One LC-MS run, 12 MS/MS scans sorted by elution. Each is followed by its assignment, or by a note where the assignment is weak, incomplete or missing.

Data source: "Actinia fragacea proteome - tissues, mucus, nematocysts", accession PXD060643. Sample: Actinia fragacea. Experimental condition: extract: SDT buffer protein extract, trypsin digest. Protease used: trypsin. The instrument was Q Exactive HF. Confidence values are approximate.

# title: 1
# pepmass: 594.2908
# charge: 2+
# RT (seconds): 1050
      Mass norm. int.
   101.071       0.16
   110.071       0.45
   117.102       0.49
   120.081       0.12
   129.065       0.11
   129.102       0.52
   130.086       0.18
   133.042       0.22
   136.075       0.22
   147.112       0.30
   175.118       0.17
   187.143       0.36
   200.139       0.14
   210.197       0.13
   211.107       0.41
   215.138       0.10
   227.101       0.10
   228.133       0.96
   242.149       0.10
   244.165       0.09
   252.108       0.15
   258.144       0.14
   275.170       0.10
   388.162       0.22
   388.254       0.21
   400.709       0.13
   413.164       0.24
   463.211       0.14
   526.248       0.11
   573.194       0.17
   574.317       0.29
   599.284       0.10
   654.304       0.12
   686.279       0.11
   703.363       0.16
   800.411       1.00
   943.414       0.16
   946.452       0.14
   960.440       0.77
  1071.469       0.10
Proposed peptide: VQC[+57.0215]PEGELQK (0.99)
Explained intensity: 69%; Bond coverage: 7 of 9; Observed mass: 1186.567 Da
Peak identities: 101.07 [immonium Q], 129.10 [y1-H2O], 130.09 [y1-NH3], 133.04 [immonium C(cam)], 147.11 [y1], 200.14 [a2], 211.11 [b2-NH3], 227.10 [int PE], 228.13 [b2], 242.15 [int LQ], 258.14 [y2-NH3], 275.17 [y2], 388.16 [b3], 388.25 [y3], 400.71 [y7++], 413.16 [int PEGE], 526.25 [int PEGEL], 574.32 [y5], 654.30 [int PEGELQ], 703.36 [y6], 800.41 [y7], 943.41 [y8-NH3], 960.44 [y8], 1071.47 [y9-NH3]

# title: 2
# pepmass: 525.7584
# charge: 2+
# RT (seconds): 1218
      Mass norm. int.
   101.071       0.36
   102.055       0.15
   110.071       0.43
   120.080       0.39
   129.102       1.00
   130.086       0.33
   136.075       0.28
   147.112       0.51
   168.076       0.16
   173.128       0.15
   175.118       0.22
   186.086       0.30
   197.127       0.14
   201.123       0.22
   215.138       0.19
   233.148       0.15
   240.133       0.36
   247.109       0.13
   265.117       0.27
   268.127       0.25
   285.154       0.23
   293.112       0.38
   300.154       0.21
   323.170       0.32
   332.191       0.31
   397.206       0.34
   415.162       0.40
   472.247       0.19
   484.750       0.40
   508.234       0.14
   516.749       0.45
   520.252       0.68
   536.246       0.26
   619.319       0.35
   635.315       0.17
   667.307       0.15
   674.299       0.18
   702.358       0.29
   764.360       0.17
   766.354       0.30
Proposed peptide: QGVM[+15.9949]VGMGQK (0.95)
Explained intensity: 50%; Bond coverage: 6 of 9; Observed mass: 1049.502 Da
Peak identities: 101.07 [a1], 129.10 [y1-H2O], 130.09 [y1-NH3], 147.11 [y1], 168.08 [b2-H2O], 186.09 [b2], 268.13 [b3-NH3], 285.15 [b3], 332.19 [y3], 415.16 [b4-NH3], 516.75 [precursor-H2O++], 520.25 [y5], 619.32 [y6], 702.36 [y7-CH4SO], 766.35 [y7]

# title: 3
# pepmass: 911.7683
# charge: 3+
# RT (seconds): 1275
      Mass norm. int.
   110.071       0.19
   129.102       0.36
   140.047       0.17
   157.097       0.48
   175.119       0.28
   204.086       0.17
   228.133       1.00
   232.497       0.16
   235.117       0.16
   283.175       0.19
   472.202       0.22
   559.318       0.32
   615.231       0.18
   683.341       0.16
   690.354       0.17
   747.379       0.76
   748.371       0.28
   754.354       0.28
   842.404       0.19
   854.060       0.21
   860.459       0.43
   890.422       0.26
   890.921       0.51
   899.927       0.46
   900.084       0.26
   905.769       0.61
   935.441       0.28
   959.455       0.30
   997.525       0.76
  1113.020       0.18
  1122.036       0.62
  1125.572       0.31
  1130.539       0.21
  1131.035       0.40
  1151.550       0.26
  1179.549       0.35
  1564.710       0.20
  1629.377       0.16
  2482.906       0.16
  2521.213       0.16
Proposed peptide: GVAMNPVEHP[+15.9949]HGGGNHQHIGMPSTVR via the M+1 peak (0.65) or GVAMNP[+15.9949]VEHPHGGGNHQHIGMPSTVR via the M+1 peak (0.10) or GVAM[+15.9949]NPVEHPHGGGNHQHIGMPSTVR via the M+1 peak (0.05)
Same sequence; the site is what is uncertain.
Observed mass: 2732.283 Da (M+1 peak)
Peak identities (best match): 110.07 [immonium H], 129.10 [a2], 157.10 [b2], 175.12 [y1], 228.13 [b3], 559.32 [y5], 690.35 [y6], 747.38 [y7], 860.46 [y8], 890.42 [y17-H2O++], 890.92 [y17-NH3++], 905.77 [precursor-NH3+++], 935.44 [b9], 959.46 [y18-NH3++], 997.53 [y9], 1122.04 [y21-NH3++], 1125.57 [y10], 1130.54 [y21++], 1131.04 [y21++ 13C], 1179.55 [b23++]

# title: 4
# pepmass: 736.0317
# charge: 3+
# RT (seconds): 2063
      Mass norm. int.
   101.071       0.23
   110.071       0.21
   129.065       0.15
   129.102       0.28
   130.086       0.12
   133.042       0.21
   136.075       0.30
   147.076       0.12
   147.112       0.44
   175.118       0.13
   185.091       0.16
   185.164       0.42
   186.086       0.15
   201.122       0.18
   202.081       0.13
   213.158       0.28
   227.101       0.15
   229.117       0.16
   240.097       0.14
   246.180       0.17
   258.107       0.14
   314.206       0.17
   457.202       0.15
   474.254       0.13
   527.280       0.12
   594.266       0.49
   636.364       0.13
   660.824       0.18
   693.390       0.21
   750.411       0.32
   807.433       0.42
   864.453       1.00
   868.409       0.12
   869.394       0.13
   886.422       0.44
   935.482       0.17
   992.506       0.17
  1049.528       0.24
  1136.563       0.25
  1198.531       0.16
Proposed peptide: LVGQEGSSNPTSGGAGGGGGSFVVK (0.99)
Explained intensity: 61%; Bond coverage: 13 of 24; Observed mass: 2205.073 Da
Peak identities: 101.07 [immonium Q], 129.07 [int GA], 129.10 [y1-H2O], 130.09 [y1-NH3], 147.11 [y1], 185.16 [a2], 186.09 [int GQ], 202.08 [int SN], 213.16 [b2], 240.10 [int QE-H2O], 246.18 [y2], 258.11 [int QE], 527.28 [b5], 636.36 [y6], 693.39 [y7], 750.41 [y8], 807.43 [y9], 864.45 [y10], 935.48 [y11], 992.51 [y12], 1049.53 [y13], 1136.56 [y14]

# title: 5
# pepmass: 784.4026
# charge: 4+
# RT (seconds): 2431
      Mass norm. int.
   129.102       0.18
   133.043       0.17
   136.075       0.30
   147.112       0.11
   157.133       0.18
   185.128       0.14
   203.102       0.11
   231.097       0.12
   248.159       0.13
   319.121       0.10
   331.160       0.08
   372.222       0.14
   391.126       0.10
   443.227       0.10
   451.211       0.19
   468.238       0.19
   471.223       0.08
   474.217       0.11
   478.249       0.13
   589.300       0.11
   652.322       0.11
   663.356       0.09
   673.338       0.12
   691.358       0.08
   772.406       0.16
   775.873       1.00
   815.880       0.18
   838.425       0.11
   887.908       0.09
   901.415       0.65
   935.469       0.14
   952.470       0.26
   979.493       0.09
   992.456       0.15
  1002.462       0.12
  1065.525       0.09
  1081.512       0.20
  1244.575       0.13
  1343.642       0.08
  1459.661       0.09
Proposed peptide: ALVDHHVYLEGTLLKPN[+0.9840]MVTPGQSC[+57.0215]PQK via the M+1 peak (0.75) or ALVDHHVYLEGTLLKPNMVTPGQSC[+57.0215]PQK via the M+2 peak (0.15)
The extra dalton could be deamidation or an isotope peak.
Observed mass: 3133.581 Da (M+1 peak)
Peak identities (best match): 129.10 [y1-H2O], 133.04 [immonium C(cam)], 136.08 [immonium Y], 147.11 [y1], 157.13 [a2], 185.13 [b2], 372.22 [y3], 451.21 [y8++], 468.24 [b8++], 589.30 [b10++], 673.34 [b6], 772.41 [b7], 901.42 [y8], 935.47 [b8], 1002.46 [y9]

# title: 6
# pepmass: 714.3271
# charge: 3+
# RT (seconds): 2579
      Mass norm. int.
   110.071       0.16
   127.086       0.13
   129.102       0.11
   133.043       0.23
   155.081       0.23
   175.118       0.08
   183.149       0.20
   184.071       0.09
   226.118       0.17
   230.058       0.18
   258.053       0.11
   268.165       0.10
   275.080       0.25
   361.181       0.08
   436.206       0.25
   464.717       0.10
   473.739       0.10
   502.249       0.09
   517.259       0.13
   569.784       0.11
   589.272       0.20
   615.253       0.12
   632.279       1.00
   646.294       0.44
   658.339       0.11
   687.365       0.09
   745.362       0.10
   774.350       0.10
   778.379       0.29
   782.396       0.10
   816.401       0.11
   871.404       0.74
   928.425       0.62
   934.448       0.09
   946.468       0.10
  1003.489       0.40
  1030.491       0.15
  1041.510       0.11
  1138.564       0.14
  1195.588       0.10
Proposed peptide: C[+57.0215]NTDSPLSHVDVAIPC[+57.0215]NNK (0.90)
Explained intensity: 30%; Bond coverage: 6 of 18; Observed mass: 2139.959 Da
Peak identities: 110.07 [immonium H], 129.10 [y1-H2O], 133.04 [a1], 258.05 [b2-NH3], 275.08 [b2], 615.25 [y5-NH3], 632.28 [y5], 745.36 [y6], 782.40 [y14++], 816.40 [y7], 1030.49 [y9]

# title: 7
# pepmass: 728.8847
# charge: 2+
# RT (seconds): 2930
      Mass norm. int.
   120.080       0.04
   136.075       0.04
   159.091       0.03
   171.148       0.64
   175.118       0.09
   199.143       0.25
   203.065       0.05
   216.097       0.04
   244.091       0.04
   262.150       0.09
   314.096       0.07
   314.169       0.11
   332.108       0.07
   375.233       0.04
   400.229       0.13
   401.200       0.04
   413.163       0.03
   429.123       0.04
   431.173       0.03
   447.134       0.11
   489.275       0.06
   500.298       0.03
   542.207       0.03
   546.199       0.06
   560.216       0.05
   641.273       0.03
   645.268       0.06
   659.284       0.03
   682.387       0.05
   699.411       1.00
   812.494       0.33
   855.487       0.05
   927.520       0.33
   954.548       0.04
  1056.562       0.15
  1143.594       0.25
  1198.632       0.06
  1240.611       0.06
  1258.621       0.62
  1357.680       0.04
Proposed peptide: VVDSEDLPLNISR (0.99)
Explained intensity: 85%; Bond coverage: 11 of 12; Observed mass: 1455.755 Da
Peak identities: 171.15 [a2], 175.12 [y1], 199.14 [b2], 203.07 [int DS], 262.15 [y2], 314.10 [int DSE-H2O], 314.17 [b3], 332.11 [int DSE], 375.23 [y3], 401.20 [b4], 431.17 [int VDSE], 447.13 [int DSED], 489.28 [y4], 645.27 [b6], 682.39 [y6-NH3], 699.41 [y6], 812.49 [y7], 927.52 [y8], 1056.56 [y9], 1143.59 [y10], 1240.61 [y11-H2O], 1258.62 [y11], 1357.68 [y12]

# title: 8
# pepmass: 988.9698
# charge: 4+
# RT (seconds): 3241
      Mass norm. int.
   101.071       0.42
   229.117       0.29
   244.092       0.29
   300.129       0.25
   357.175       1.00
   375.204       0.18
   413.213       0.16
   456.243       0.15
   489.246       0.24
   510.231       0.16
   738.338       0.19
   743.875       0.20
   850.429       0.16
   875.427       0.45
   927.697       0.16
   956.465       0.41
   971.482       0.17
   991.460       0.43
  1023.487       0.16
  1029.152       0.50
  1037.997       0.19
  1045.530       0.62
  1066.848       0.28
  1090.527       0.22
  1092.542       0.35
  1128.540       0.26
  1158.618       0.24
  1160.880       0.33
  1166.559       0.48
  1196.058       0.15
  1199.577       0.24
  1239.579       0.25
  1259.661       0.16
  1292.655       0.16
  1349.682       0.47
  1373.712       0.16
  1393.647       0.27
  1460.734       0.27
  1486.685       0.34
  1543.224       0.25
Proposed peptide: IDQVNNAIIWGNHSSTQYPDVNHGTVTM[+15.9949]N[-17.0265]GSEVSIR (0.30)
Observed mass: 3951.850 Da
Peak identities: 101.07 [immonium Q], 229.12 [b2], 357.18 [b3], 456.24 [b4], 738.34 [b7-NH3], 850.43 [y16++], 956.47 [y18++], 991.46 [y9], 1029.15 [y28+++], 1038.00 [y19++], 1066.85 [y29+++], 1090.53 [y30+++], 1128.54 [y31+++], 1166.56 [y32+++], 1196.06 [y22++], 1199.58 [y33+++], 1239.58 [y23++], 1393.65 [y26++], 1543.22 [y28++]

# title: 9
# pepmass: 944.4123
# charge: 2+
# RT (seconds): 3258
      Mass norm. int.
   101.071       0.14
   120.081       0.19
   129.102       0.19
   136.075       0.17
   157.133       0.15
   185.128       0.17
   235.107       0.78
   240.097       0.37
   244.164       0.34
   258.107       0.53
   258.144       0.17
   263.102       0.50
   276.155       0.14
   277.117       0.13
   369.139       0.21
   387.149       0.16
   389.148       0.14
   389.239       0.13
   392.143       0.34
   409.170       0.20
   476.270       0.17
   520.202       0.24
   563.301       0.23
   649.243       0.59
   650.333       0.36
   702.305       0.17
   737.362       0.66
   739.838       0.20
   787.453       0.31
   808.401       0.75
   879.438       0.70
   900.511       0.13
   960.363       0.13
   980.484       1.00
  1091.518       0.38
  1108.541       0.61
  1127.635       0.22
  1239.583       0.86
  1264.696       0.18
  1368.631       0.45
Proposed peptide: DFEQEMQTAASSSSLEK (0.90)
Explained intensity: 84%; Bond coverage: 14 of 16; Observed mass: 1886.810 Da
Peak identities: 101.07 [immonium Q], 120.08 [immonium F], 129.10 [y1-H2O], 235.11 [a2], 240.10 [int EQ-H2O], 258.11 [int EQ], 258.14 [y2-H2O], 263.10 [b2], 276.16 [y2], 277.12 [int FE], 369.14 [int EQE-H2O], 387.15 [int EQE], 389.15 [int QEM], 389.24 [y3], 392.14 [b3], 476.27 [y4], 520.20 [b4], 563.30 [y5], 649.24 [b5], 650.33 [y6], 737.36 [y7], 739.84 [y14-H2O++], 808.40 [y8], 879.44 [y9], 980.48 [y10], 1091.52 [y11-NH3], 1108.54 [y11], 1239.58 [y12], 1368.63 [y13]

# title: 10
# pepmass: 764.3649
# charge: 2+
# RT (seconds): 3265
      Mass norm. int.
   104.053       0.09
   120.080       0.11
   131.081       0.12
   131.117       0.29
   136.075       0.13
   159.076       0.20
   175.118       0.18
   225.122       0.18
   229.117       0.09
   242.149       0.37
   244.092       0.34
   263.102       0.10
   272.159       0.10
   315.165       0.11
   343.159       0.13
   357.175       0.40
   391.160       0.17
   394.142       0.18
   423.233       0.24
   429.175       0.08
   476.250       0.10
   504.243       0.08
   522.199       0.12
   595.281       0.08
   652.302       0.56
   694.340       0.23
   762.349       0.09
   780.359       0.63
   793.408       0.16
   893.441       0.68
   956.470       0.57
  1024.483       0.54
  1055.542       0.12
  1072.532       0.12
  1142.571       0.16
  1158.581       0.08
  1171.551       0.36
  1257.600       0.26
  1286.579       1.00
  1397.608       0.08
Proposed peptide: IQDFMIQGGDFTR (0.99)
Explained intensity: 69%; Bond coverage: 9 of 12; Observed mass: 1526.715 Da
Peak identities: 104.05 [immonium M], 120.08 [immonium F], 175.12 [y1], 225.12 [b2-NH3], 242.15 [b2], 244.09 [int QD], 263.10 [int DF], 357.18 [b3], 391.16 [int QDF], 394.14 [int DFM], 423.23 [y3], 476.25 [a4], 504.24 [b4], 522.20 [int QDFM], 595.28 [y5], 652.30 [y6], 762.35 [y7-H2O], 780.36 [y7], 893.44 [y8], 1024.48 [y9], 1171.55 [y10], 1286.58 [y11], 1397.61 [y12-NH3]

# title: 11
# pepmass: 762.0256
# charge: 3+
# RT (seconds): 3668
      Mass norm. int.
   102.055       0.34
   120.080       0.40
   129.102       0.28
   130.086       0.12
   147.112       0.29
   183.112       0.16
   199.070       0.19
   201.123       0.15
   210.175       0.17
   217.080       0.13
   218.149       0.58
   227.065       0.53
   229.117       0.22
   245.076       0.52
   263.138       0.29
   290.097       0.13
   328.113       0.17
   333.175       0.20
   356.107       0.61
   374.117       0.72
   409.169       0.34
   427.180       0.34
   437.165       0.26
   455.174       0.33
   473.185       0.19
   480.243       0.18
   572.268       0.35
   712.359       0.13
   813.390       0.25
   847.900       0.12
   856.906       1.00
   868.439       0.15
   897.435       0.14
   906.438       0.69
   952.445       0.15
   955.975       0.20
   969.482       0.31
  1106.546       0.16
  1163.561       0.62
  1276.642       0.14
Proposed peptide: EDEVVSSDFIGHTTSSIFDAK (0.99)
Explained intensity: 82%; Bond coverage: 15 of 20; Observed mass: 2283.055 Da
Peak identities: 102.06 [a1], 120.08 [immonium F], 129.10 [y1-H2O], 130.09 [y1-NH3], 147.11 [y1], 201.12 [y2-NH3], 217.08 [a2], 218.15 [y2], 227.07 [b2-H2O], 229.12 [int EV], 245.08 [b2], 290.10 [int SSD], 333.18 [y3], 356.11 [b3-H2O], 374.12 [b3], 437.17 [int SSDF], 455.17 [b4-H2O], 473.19 [b4], 480.24 [y4], 712.36 [y13++], 813.39 [y15++], 847.90 [y16-H2O++], 856.91 [y16++], 868.44 [y8], 897.44 [y17-H2O++], 906.44 [y17++], 955.98 [y18++], 969.48 [y9], 1106.55 [y10], 1163.56 [y11], 1276.64 [y12]

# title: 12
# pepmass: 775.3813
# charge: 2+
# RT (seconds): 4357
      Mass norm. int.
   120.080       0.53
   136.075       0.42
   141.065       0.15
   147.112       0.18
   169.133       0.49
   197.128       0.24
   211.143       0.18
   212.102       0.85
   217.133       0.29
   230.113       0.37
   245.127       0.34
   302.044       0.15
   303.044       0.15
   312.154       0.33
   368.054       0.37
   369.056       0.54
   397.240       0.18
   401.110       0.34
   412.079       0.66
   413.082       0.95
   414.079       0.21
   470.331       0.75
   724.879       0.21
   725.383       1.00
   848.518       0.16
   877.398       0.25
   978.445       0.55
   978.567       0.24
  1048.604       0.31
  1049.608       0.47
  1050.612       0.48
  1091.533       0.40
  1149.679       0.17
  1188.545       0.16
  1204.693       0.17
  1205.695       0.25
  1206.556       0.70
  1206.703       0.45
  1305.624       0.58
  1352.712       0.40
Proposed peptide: FPVDLTELMAEER (0.90)
Explained intensity: 26%; Bond coverage: 5 of 12; Observed mass: 1548.748 Da
Peak identities: 120.08 [immonium F], 217.13 [a2], 245.13 [b2], 312.15 [int PVD], 877.40 [y7], 978.45 [y8], 1091.53 [y9], 1188.55 [y10-H2O], 1206.56 [y10], 1305.62 [y11]